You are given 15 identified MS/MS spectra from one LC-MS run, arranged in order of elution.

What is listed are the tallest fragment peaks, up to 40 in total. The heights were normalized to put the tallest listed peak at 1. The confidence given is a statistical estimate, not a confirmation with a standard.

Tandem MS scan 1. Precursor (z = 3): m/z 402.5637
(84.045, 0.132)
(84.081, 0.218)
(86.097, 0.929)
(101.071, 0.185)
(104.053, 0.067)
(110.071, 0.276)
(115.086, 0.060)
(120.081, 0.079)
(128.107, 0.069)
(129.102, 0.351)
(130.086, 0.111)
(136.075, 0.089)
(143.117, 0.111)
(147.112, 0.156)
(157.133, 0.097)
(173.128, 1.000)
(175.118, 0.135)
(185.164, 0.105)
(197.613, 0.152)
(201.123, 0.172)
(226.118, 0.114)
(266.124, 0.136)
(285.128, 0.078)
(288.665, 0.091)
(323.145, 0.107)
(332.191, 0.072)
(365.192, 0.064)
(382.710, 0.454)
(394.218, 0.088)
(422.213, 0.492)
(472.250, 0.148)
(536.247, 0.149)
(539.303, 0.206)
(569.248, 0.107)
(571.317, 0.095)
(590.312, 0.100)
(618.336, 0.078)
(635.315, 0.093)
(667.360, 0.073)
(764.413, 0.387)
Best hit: TVAGIPQHVQR [0.99]
Molecular formula: C52H88N18O15
Explained intensity: 56%
From protein: Proteoglycan 4-like (LOC115566136, A0A671XEP0)
Residues: 228-238
Neutral mass: 1204.669 Da
Assignments:
- 84.045: immonium Q-NH3
- 86.097: immonium L/I
- 101.071: immonium Q
- 110.071: immonium H
- 173.128: a2
- 175.118: y1
- 201.123: b2
- 226.118: internal-PQ
- 266.124: internal-QH
- 365.192: internal-QHV
- 382.710: y6++
- 539.303: y4
- 667.360: y5
- 764.413: y6

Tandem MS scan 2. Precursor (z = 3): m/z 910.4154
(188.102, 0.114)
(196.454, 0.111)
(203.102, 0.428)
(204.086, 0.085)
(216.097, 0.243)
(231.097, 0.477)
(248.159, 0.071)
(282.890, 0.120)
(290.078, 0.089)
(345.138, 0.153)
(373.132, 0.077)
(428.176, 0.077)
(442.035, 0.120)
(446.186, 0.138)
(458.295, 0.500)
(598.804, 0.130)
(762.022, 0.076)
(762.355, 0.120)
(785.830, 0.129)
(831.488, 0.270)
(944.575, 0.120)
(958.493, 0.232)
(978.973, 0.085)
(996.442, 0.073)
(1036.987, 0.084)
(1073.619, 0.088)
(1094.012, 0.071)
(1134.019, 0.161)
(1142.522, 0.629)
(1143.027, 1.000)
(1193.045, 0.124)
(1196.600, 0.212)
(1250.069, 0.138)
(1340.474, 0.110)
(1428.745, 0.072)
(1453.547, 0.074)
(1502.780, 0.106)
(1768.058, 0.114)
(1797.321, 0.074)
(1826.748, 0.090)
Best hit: TENTPDDSC(cam)AHGANDAELSSAKPITK [0.90]
Molecular formula: C110H177N33O46S
Explained intensity: 68%
From protein: Beta/gamma crystallin 'Greek key' domain-containing protein (A0A671WJC7)
Residues: 498-523
Neutral mass: 2728.224 Da
Assignments:
- 188.102: internal-NT-CO
- 203.102: a2
- 216.097: internal-NT
- 231.097: b2
- 248.159: y2
- 345.138: b3
- 428.176: b4-H2O
- 446.186: b4
- 458.295: y4
- 831.488: y8
- 944.575: y9
- 978.973: y19++
- 1073.619: y10
- 1094.012: y21++
- 1134.019: y22-NH3++
- 1142.522: y22++
- 1143.027: y22++ M+1
- 1193.045: y23++
- 1250.069: y24++

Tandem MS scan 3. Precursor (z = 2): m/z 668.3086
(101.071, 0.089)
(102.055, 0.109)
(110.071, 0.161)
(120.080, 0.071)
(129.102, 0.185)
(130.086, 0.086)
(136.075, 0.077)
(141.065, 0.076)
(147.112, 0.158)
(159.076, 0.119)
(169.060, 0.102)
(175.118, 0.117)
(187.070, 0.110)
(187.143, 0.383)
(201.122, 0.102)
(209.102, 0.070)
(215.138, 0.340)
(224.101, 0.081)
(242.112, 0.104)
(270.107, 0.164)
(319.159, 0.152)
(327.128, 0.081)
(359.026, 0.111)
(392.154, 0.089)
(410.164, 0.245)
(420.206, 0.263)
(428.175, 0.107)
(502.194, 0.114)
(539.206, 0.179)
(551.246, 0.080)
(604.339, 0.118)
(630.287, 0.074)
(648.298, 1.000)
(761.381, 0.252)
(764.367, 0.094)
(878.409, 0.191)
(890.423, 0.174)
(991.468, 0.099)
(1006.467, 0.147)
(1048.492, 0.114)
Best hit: EGTGTELPMTGDK [0.99]
Molecular formula: C54H90N14O23S
Explained intensity: 55%
From protein: peptidylprolyl isomerase (FKBP4, A0A671VNT5)
Residues: 36-48
Neutral mass: 1334.603 Da
Assignments:
- 102.055: a1
- 129.102: y1-H2O
- 130.086: y1-NH3
- 147.112: y1
- 159.076: a2
- 169.060: b2-H2O
- 187.070: b2
- 270.107: b3-H2O
- 319.159: y3
- 327.128: b4-H2O
- 420.206: y4
- 428.175: b5-H2O
- 502.194: internal-PMTGD
- 551.246: y5
- 630.287: y6-H2O
- 648.298: y6
- 761.381: y7
- 890.423: y8
- 991.468: y9
- 1048.492: y10
Further peaks fit a co-eluting peptide: TLIQNC(cam)GASTIR, charge 2, m/z 667.35; its peaks: y1 175.118, b2 215.138, y6 604.339, y7 764.367, y8 878.409, y9 1006.467

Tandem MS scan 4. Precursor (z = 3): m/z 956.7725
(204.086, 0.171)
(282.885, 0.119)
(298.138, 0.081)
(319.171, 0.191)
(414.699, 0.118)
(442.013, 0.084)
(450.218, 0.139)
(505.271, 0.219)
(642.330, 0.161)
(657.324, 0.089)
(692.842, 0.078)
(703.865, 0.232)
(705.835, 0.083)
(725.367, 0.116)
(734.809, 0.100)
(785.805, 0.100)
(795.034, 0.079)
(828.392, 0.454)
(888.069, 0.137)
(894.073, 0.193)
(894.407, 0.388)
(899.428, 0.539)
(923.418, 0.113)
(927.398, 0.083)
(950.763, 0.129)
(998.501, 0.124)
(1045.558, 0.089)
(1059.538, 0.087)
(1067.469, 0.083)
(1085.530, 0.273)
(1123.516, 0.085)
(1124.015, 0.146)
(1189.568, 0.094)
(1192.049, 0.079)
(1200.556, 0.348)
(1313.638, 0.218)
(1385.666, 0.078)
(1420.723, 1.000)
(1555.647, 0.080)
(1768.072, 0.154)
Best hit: TSPAEHGGSVGSESGGSAIDSVAGEHSVSGR [0.90]
Molecular formula: C114H182N38O49
Explained intensity: 61%
From protein: Ubiquitin protein ligase E3 component n-recognin 4 (UBR4, A0A671TLH6)
Residues: 2848-2878
Neutral mass: 2867.296 Da
Assignments:
- 298.138: internal-PAE
- 319.171: y3
- 414.699: y8++
- 450.218: y9++
- 505.271: y5
- 642.330: y6
- 657.324: y13++
- 692.842: y14++
- 828.392: y8
- 894.073: y29+++
- 894.407: y29+++ M+1
- 899.428: y9
- 923.418: b10
- 950.763: precursor-H2O+++
- 998.501: y10
- 1067.469: b12
- 1085.530: y11
- 1123.516: y25++
- 1124.015: y25++ M+1
- 1192.049: y26++
- 1200.556: y12
- 1313.638: y13
- 1555.647: b18

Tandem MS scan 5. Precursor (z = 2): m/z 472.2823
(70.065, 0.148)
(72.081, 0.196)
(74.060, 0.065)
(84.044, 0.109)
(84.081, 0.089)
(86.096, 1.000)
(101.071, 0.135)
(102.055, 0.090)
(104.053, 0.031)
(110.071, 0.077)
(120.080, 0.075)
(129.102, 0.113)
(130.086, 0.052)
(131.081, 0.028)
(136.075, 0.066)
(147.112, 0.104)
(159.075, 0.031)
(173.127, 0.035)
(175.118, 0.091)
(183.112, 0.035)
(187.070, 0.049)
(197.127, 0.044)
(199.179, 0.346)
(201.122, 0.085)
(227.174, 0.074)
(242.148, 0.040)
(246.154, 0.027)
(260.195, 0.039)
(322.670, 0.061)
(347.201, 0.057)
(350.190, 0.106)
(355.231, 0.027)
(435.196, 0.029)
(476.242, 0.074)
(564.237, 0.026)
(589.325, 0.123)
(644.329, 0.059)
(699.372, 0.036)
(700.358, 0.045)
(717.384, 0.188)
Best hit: LIQLETAR [0.99]
Molecular formula: C41H74N12O13
Explained intensity: 64%
From protein: Envoplakin-like (LOC115575925, A0A671TZM8)
Residues: 559-566
Neutral mass: 942.550 Da
Assignments:
- 74.060: immonium T
- 84.044: immonium E-H2O
- 86.096: immonium L/I
- 101.071: immonium Q
- 102.055: immonium E
- 175.118: y1
- 199.179: a2
- 227.174: b2
- 242.148: internal-IQ
- 246.154: y2
- 347.201: y3
- 350.190: y6-H2O++
- 355.231: b3
- 476.242: y4
- 589.325: y5
- 699.372: y6-H2O
- 700.358: y6-NH3
- 717.384: y6

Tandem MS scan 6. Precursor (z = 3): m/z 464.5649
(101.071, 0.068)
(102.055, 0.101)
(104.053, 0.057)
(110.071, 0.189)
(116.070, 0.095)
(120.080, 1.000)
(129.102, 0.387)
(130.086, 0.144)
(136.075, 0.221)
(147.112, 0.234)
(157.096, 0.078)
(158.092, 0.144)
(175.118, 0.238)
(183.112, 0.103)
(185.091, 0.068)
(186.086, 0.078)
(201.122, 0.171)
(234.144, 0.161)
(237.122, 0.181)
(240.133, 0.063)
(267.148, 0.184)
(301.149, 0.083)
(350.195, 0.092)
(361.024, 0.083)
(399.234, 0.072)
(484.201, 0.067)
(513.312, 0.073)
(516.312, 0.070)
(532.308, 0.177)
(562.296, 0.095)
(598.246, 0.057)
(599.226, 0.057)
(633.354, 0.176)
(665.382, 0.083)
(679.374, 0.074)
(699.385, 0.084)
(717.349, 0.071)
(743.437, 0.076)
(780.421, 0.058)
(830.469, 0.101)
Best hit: QKEDDPFANLSK [0.90]
Molecular formula: C60H94N16O22
Explained intensity: 47%
From protein: ATP-binding cassette sub-family F member 1 (ABCF1, A0A671U290)
Residues: 249-260
Neutral mass: 1390.673 Da
Assignments:
- 101.071: a1
- 102.055: immonium E
- 120.080: b2-H2O++
- 129.102: y1-H2O
- 130.086: y1-NH3
- 147.112: y1
- 185.091: b3-NH3++
- 234.144: y2
- 240.133: b2-NH3
- 484.201: b4-NH3
- 532.308: y5
- 598.246: b5-H2O
- 599.226: b5-NH3
- 679.374: y6

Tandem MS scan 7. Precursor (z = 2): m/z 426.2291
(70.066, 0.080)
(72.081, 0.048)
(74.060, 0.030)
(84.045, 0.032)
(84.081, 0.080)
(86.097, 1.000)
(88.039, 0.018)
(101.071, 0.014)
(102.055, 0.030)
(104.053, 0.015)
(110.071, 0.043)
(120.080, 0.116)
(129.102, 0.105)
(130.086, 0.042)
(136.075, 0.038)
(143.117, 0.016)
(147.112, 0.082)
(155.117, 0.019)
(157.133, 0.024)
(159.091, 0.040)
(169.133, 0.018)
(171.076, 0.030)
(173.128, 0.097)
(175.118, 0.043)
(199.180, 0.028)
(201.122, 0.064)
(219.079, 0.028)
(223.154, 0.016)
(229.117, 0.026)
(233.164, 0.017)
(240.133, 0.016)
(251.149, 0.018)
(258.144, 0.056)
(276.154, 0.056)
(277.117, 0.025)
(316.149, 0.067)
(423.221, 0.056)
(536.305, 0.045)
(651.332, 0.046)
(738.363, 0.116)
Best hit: LSDLFEK [0.99]
Molecular formula: C39H62N8O13
Explained intensity: 79%
From protein: Sorting nexin (SNX5, A0A671YP77)
Residues: 270-276
Neutral mass: 850.444 Da
Assignments:
- 84.045: immonium E-H2O
- 84.081: immonium K-NH3
- 86.097: immonium L/I
- 88.039: immonium D
- 102.055: immonium E
- 120.080: immonium F
- 129.102: y1-H2O
- 130.086: y1-NH3
- 147.112: y1
- 173.128: a2
- 201.122: b2
- 229.117: internal-DL
- 258.144: y2-H2O
- 276.154: y2
- 277.117: internal-FE
- 316.149: b3
- 423.221: y3
- 536.305: y4
- 651.332: y5
- 738.363: y6

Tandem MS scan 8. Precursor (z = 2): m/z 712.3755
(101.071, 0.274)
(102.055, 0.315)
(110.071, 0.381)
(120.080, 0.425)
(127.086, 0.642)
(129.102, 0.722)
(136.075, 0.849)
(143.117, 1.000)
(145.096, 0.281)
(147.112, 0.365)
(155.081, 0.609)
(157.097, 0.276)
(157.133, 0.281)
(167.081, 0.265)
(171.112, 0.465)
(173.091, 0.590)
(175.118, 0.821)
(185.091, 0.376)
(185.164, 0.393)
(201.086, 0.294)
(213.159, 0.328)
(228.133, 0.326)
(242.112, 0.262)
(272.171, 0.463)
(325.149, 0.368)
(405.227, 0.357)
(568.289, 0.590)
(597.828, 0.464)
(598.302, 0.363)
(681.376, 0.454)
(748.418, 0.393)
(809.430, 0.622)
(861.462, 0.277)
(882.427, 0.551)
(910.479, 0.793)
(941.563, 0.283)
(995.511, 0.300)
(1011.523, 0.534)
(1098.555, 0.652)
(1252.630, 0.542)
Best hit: AVGPSTTQLYMVR isolated at M+1 [0.90]
Molecular formula: C62H103N17O19S
Explained intensity: 64%
Neutral mass: 1422.736 Da (M+1 peak)
Assignments:
- 101.071: immonium Q
- 127.086: internal-GP-CO
- 129.102: internal-VG-CO
- 136.075: immonium Y
- 143.117: a2
- 155.081: internal-GP
- 157.097: internal-VG
- 167.081: internal-PS-H2O
- 171.112: b2
- 175.118: y1
- 185.091: internal-PS
- 228.133: b3
- 242.112: internal-GPS
- 405.227: y3
- 568.289: y4
- 598.302: y10++
- 681.376: y5
- 809.430: y6
- 910.479: y7
- 1011.523: y8
- 1098.555: y9
- 1252.630: y11

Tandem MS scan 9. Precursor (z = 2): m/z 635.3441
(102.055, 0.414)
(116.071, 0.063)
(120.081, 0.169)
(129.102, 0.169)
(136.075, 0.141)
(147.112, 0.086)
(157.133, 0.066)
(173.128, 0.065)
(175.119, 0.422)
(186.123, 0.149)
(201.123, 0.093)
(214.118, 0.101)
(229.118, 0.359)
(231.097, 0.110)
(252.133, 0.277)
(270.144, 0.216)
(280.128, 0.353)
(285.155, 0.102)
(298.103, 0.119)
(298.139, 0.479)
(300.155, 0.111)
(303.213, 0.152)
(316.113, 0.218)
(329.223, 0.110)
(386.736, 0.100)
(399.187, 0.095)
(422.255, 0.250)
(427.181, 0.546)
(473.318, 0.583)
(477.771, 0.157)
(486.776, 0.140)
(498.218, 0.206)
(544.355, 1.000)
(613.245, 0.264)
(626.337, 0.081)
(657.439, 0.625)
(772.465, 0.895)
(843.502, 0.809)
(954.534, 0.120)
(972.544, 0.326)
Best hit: (pyro)-QSVEADIAGLKR [0.99]
Molecular formula: C54H92N16O19
Explained intensity: 86%
From protein: Keratin 15 (krt94, A0A671TYG0)
Residues: 211-222
Neutral mass: 1268.674 Da
Assignments:
- 102.055: immonium E
- 175.119: y1
- 201.123: internal-VE-CO
- 229.118: internal-VE
- 270.144: a3
- 280.128: b3-H2O
- 298.103: internal-EAD-H2O
- 298.139: b3
- 300.155: internal-VEA
- 303.213: y2
- 316.113: internal-EAD
- 329.223: y6++
- 386.736: y7++
- 399.187: a4
- 422.255: y8++
- 427.181: b4
- 473.318: y4
- 477.771: y9-H2O++
- 486.776: y9++
- 498.218: b5
- 544.355: y5
- 613.245: b6
- 626.337: precursor-H2O++
- 657.439: y6
- 772.465: y7
- 843.502: y8
- 954.534: y9-H2O
- 972.544: y9

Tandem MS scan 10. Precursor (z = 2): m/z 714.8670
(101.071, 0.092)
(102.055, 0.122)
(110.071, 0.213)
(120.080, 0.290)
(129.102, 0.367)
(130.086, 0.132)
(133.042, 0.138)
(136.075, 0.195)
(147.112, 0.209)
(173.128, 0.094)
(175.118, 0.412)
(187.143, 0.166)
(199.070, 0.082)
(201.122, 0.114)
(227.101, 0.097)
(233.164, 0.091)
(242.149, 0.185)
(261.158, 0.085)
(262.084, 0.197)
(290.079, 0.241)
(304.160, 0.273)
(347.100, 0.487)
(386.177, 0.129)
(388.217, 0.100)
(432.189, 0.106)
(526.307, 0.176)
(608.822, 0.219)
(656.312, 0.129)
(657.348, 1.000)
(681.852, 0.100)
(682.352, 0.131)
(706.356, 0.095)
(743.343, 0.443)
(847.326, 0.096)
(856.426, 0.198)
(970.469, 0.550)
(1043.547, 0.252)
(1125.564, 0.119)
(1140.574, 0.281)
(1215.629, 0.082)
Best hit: DNRPLTWIEER [0.90]
Molecular formula: C62H97N19O20
Explained intensity: 28%
From protein: Biliverdin reductase A (blvra, A0A671UCA6)
Residues: 203-213
Neutral mass: 1427.719 Da
Assignments:
- 102.055: immonium E
- 175.118: y1
- 304.160: y2
- 386.177: b3
- 657.348: y10++
- 706.356: precursor-NH3++
- 1043.547: y8
- 1125.564: b9
Further peaks fit a co-eluting peptide: C(cam)EGINISGNFYR, charge 2, m/z 715.33; its peaks: b2 290.079, b3 347.100, y5 656.312, y6 743.343, y7 856.426, y8 970.469, y10 1140.574

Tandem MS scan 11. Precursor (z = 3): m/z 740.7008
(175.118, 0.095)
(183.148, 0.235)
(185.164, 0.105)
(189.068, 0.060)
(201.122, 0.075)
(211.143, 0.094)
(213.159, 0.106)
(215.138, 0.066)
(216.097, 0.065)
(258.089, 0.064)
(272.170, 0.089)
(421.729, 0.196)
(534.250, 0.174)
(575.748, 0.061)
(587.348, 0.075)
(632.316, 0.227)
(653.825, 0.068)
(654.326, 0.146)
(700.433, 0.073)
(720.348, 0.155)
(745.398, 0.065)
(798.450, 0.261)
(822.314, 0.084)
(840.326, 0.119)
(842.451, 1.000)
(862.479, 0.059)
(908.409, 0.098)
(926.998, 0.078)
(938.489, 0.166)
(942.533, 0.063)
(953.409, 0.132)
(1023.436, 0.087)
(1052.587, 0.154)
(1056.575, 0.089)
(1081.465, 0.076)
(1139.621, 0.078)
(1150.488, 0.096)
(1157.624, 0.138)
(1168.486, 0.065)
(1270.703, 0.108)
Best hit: EAENHC(cam)VLQSPIPITC(cam)PVR [0.90]
Molecular formula: C94H154N28O30S2
Explained intensity: 59%
From protein: Palmitoyl-protein thioesterase ABHD10, mitochondrial (ABHD10, A0A671TV69)
Residues: 209-227
Neutral mass: 2219.081 Da
Assignments:
- 175.118: y1
- 183.148: internal-PI-CO
- 185.164: internal-VL-CO
- 211.143: internal-PI
- 213.159: internal-VL
- 215.138: internal-IT
- 216.097: internal-QS
- 258.089: internal-C(cam)P
- 421.729: y7++
- 575.748: b10-H2O++
- 632.316: y5
- 745.398: y6
- 822.314: b7-H2O
- 840.326: b7
- 842.451: y7
- 953.409: b8
- 1052.587: y9
- 1081.465: b9
- 1139.621: y10
- 1150.488: b10-H2O

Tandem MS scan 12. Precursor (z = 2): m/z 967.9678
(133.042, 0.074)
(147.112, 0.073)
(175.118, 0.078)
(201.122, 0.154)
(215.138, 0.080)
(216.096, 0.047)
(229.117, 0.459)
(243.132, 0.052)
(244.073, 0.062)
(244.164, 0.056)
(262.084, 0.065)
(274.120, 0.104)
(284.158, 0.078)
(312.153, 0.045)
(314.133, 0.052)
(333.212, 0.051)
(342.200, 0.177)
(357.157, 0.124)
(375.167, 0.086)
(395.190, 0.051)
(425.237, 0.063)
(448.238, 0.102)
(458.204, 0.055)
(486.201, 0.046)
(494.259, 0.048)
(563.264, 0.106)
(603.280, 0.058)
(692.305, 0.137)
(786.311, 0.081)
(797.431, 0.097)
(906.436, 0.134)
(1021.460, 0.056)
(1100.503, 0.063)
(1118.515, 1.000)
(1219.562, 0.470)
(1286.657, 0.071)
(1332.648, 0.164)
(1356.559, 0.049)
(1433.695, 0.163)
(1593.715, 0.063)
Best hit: VELC(cam)TLTPDTIEDDSVK [0.99]
Molecular formula: C81H135N19O33S
Explained intensity: 83%
Neutral mass: 1933.921 Da
Assignments:
- 133.042: immonium C(cam)
- 147.112: y1
- 201.122: a2
- 215.138: internal-TL
- 229.117: b2
- 243.132: internal-EL
- 244.073: internal-C(cam)T-H2O
- 262.084: internal-C(cam)T
- 274.120: internal-LC(cam)
- 314.133: internal-TPD
- 333.212: y3
- 342.200: b3
- 357.157: internal-LC(cam)T-H2O
- 375.167: internal-LC(cam)T
- 448.238: y4
- 563.264: y5
- 603.280: b5
- 692.305: y6
- 906.436: y8
- 1021.460: y9
- 1100.503: y10-H2O
- 1118.515: y10
- 1219.562: y11
- 1332.648: y12
- 1433.695: y13
- 1593.715: y14

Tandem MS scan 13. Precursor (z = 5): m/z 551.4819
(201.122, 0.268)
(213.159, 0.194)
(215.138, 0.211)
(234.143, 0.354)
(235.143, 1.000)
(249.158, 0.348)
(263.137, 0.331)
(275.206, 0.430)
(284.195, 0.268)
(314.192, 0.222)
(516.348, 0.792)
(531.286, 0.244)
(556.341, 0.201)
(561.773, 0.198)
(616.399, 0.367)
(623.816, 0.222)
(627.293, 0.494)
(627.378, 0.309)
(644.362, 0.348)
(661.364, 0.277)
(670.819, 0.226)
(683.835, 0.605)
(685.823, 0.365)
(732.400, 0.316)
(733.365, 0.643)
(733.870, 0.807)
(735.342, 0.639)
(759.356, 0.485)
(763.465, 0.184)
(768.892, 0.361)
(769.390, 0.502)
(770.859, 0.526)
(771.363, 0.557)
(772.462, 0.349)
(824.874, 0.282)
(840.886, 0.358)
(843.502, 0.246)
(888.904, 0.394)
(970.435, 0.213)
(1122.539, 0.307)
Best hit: VYLEEHHPDRVQEFMAGAQGALKK [0.90]
Molecular formula: C122H189N35O36S
Explained intensity: 27%
From protein: Translationally-controlled tumor protein homolog (TPT1, A0A671WRH3)
Residues: 99-122
Neutral mass: 2752.373 Da
Assignments:
- 235.143: a2
- 263.137: b2
- 275.206: y2
- 314.192: y6-NH3++
- 516.348: y5
- 627.378: y6-NH3
- 771.363: b6
- 772.462: y8
- 843.502: y9

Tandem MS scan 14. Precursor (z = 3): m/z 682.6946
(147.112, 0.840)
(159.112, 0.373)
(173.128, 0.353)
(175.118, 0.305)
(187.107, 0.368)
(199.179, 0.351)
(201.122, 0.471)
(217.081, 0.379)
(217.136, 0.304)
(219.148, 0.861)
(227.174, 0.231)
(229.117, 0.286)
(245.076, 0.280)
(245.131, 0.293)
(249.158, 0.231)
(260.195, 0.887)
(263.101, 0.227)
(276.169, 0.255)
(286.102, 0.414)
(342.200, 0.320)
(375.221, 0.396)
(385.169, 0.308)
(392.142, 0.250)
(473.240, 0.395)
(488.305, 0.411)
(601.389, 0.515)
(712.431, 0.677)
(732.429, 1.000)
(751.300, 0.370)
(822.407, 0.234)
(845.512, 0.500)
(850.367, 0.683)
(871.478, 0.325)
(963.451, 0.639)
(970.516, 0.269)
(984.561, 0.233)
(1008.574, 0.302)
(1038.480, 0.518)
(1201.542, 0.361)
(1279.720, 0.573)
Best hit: VSIEHQQSEYLMLLDIK [0.90]
Molecular formula: C91H148N22O29S
Explained intensity: 44%
From protein: Keratin 99 (LOC115581206, A0A671TU92)
Residues: 441-457
Neutral mass: 2045.062 Da
Assignments:
- 147.112: y1
- 159.112: a2
- 187.107: b2
- 260.195: y2
- 342.200: internal-LLD
- 375.221: y3
- 473.240: internal-MLLD
- 488.305: y4
- 601.389: y5
- 732.429: y6
- 822.407: b7
- 845.512: y7
- 1008.574: y8
- 1038.480: b9
- 1201.542: b10

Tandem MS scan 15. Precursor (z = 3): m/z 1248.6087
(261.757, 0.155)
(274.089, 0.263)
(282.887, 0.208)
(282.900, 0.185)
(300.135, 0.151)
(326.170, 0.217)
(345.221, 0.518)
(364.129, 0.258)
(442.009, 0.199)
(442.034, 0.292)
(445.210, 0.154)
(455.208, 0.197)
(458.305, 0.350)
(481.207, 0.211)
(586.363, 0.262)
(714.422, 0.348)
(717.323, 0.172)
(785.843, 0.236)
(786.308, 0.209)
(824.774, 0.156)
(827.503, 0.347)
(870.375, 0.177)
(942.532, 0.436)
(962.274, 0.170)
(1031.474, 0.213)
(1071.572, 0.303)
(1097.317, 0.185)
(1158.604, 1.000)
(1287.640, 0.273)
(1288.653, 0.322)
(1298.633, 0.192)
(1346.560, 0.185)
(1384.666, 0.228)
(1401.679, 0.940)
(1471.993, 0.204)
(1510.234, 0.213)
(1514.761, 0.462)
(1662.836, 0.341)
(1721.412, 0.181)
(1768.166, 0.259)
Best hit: YSMVLFTGGDLLEDSPIDEFLNESEDLQQLVAR [0.90]
Molecular formula: C165H255N39O58S
Explained intensity: 59%
From protein: AIG1-type G domain-containing protein (A0A671V9X0)
Residues: 154-186
Neutral mass: 3742.804 Da
Assignments:
- 326.170: internal-PID
- 345.221: y3
- 364.129: b3-H2O
- 455.208: internal-PIDE
- 458.305: y4
- 481.207: b4
- 586.363: y5
- 714.422: y6
- 827.503: y7
- 942.532: y8
- 1071.572: y9
- 1158.604: y10
- 1287.640: y11
- 1288.653: y11 M+1
- 1384.666: y12-NH3
- 1401.679: y12
- 1514.761: y13

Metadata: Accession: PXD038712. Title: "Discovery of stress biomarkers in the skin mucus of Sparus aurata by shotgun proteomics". Source species: Sparus aurata. Digestion of the proteins employed trypsin. Analysis was carried out on Q Exactive.